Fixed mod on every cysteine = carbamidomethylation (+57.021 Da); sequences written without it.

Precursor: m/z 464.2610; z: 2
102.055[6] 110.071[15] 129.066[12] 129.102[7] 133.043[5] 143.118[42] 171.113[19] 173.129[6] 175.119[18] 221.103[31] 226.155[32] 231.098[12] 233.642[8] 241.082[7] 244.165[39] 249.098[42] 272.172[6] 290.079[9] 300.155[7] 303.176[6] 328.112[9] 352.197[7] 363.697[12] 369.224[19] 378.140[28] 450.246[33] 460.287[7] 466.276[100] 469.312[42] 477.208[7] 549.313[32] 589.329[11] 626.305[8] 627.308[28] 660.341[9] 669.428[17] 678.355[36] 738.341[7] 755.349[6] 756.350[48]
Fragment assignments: y2 +PK (244.165); y4 +PK (469.312); y6 +SL (669.428); y1-H2O (129.102); y2-H2O (226.155); b2-H2O (241.082); b3-H2O (328.112); a1 (102.055); a2 (231.098)
Sequence: EESLPKPK
Chance of being right: 90%
Other possibilities: none
Modifications: none | Formula: C41H70N10O14 | Monoisotopic mass: 926.5073 Da | Matched intensity: 21% | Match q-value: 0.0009 | Residues whose order the peaks leave open: S3-L4, P5-K6, P7-K8

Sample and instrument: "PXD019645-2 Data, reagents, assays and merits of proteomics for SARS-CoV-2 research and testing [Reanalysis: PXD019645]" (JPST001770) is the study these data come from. The study provides deep-scale proteomes of cell lines used in SARS-CoV-2 research (Calu-3, Caco-2, ACE2-transfected A549 and Vero E6) and follows proteome changes in Vero E6 cells on viral infection. It also builds spectral libraries for DIA and PRM assays of SARS-CoV-2 proteins. For digestion, trypsin was used. Instrument | Orbitrap Fusion Lumos.